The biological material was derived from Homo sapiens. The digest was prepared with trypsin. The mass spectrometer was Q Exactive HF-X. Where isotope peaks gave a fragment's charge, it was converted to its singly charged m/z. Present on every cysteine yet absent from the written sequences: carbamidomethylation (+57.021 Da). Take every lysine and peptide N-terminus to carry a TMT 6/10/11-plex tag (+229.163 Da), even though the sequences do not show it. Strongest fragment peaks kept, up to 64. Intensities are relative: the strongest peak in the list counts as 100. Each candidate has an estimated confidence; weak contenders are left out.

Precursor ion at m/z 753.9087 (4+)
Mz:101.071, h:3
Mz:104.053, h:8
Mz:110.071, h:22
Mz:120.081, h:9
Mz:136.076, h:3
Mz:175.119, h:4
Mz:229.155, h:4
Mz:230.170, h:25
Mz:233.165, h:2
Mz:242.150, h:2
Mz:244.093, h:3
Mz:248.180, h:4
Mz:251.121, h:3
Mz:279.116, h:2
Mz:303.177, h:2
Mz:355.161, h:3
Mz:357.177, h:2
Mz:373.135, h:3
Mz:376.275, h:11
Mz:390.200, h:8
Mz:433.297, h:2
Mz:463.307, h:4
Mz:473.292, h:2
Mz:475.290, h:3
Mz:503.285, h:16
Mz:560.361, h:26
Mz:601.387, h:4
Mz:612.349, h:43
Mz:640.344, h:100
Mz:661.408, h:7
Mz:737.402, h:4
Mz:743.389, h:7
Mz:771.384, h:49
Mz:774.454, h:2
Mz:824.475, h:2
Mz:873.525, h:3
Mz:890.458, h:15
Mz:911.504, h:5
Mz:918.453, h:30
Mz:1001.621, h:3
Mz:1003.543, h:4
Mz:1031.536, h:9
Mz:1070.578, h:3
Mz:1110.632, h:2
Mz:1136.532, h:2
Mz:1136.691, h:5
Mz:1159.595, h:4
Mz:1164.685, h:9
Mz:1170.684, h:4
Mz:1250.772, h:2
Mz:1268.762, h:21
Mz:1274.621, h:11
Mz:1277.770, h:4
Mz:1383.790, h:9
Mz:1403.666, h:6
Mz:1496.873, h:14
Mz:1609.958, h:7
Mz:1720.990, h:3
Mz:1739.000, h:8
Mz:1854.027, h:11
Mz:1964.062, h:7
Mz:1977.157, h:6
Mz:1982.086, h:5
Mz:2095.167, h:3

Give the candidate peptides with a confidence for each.
CLHMFLQDEIIDKSYTPSK
Certainty: 99%

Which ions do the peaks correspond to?
640.344: b3, 771.384: b4, 612.349: a3, 918.453: b5, 560.361: y3, 230.170: intact tag, 110.071: Imm-H, 1268.762: y7, 503.285: b2, 890.458: a5, 1496.873: y9, 1274.621: b8, 376.275: y1, 1854.027: y12, 120.081: Imm-F, 1383.790: y8, 1031.536: b6, 390.200: b1, 1739.000: y11, 104.053: Imm-M, 1964.062: y13-H2O, 1609.958: y10, 661.408: y4, 743.389: a4, 1403.666: b9, 911.504: y6, 1982.086: y13, 1159.595: b7, 1003.543: a6, 463.307: y2, 251.121: int. MF-CO, 475.290: a2, 101.071: Imm-Q, 373.135: int. QDE, 2095.167: y14, 136.076: Imm-Y, 244.093: int. QD, 1720.990: y11-H2O, 279.116: int. MF, 824.475: y5, 473.292: int. DK, 357.177: int. LQD, 242.150: int. LQ